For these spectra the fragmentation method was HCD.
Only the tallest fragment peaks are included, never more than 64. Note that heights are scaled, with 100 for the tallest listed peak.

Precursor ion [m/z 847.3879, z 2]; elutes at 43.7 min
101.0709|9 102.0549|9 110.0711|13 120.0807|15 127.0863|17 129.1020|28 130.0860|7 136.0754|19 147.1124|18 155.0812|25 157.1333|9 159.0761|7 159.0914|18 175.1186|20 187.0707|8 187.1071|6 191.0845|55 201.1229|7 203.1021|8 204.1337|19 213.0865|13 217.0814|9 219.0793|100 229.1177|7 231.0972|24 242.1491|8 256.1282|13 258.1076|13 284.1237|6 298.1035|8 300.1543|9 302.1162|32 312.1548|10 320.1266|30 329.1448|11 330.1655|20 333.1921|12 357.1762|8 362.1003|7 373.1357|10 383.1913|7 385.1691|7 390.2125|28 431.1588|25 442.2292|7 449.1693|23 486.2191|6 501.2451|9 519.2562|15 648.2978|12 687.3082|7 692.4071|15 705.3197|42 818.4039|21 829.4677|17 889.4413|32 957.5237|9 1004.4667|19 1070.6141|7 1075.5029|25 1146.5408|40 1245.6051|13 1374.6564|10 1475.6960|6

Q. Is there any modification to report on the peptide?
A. Yes, it carries oxidation on M1.

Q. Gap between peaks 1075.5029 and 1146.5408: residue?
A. Observed difference: 71.0379. Matching residue: alanine (A). Residue mass: 71.0371.

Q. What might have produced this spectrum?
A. M(ox)ATEVAADALGEEWKG (99%)

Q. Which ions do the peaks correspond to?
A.
| m/z | ion |
|---|---|
| 204.1337 | y2 |
| 390.2125 | y3 |
| 519.2562 | y4 |
| 648.2978 | y5 |
| 705.3197 | y6 |
| 818.4039 | y7 |
| 889.4413 | y8 |
| 1004.4667 | y9 |
| 1075.5029 | y10 |
| 1146.5408 | y11 |
| 1245.6051 | y12 |
| 1374.6564 | y13 |
| 1475.6960 | y14 |
| 219.0793 | b2 |
| 320.1266 | b3 |
| 449.1693 | b4 |
| 187.1071 | y2-NH3 |
| 501.2451 | y4-H2O |
| 687.3082 | y6-H2O |
| 155.0812 | b2-CH4SO |
| 256.1282 | b3-CH4SO |
| 302.1162 | b3-H2O |
| 385.1691 | b4-CH4SO |
| 431.1588 | b4-H2O |
| 191.0845 | a2 |
| 159.0761 | int AD-CO |
| 187.0707 | int AD |
| 201.1229 | int EV-CO |
| 203.1021 | int TE-CO |
| 213.0865 | int TE-H2O |
| 229.1177 | int EV |
| 231.0972 | int TE |
| 242.1491 | int VAA |
| 258.1076 | int AAD |
| 300.1543 | int EVA |
| 312.1548 | int TEV-H2O |
| 329.1448 | int AADA |
| 330.1655 | int TEV |
| 357.1762 | int VAAD |
| 102.0549 | imm. E |
| 159.0914 | imm. W |

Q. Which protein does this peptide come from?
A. Small ribosomal subunit protein eS6 (RPS6, P62753), residues 32 to 47.

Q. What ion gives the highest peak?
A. You are looking at b2 at m/z 219.0793, which corresponds to the first 2 residues (MA), charge 1+.